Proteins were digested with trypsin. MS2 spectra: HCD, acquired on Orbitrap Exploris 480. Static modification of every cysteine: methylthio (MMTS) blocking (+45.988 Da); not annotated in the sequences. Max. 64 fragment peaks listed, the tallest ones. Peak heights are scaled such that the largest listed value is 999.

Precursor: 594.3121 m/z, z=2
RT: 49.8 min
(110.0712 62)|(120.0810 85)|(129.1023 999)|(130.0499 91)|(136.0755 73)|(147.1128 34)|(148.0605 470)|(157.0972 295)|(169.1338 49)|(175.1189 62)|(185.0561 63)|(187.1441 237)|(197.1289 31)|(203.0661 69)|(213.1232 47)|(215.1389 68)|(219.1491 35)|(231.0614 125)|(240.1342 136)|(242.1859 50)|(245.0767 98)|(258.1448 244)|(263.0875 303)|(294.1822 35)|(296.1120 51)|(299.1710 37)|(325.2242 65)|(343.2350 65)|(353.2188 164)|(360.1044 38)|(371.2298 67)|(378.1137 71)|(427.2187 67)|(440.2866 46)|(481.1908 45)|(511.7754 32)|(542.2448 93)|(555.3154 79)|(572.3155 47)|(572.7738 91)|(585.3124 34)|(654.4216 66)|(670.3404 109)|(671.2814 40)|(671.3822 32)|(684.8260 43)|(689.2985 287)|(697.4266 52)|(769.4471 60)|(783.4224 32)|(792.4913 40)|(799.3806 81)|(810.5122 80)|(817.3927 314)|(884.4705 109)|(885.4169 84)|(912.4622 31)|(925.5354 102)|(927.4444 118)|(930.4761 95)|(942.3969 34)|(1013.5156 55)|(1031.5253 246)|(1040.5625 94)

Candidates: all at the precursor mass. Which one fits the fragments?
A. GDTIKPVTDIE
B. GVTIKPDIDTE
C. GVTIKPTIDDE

C (GVTIKPTIDDE). Matched b and y ions per candidate: 3 for A, 9 for B and 14 for C.

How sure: firm, 99%
Fragment matches: 129.10 = a2, 148.06 = y1, 817.39 = y7, 263.09 = y2, 157.10 = b2, 689.30 = y6, 1031.53 = y9, 258.14 = b3, 187.14 = internal-TI-CO, 353.22 = b4-H2O, 240.13 = b3-H2O, 231.06 = internal-DD, 925.54 = b9, 245.08 = y2-H2O, 930.48 = y8, 1040.56 = b10, 542.24 = internal-PTIDD, 130.05 = y1-H2O, 799.38 = y7-H2O, 810.51 = b8, 378.11 = y3, 203.07 = internal-DD-CO, 215.14 = internal-TI, 371.23 = b4, 427.22 = internal-PTID, 343.24 = a4, 1013.52 = y9-H2O, 697.43 = b7, 242.19 = internal-IK, 440.29 = internal-TIKP, 792.49 = b8-H2O, 360.10 = y3-H2O, 511.78 = b10-H2O²⁺, 912.46 = y8-H2O, 197.13 = internal-TI-H2O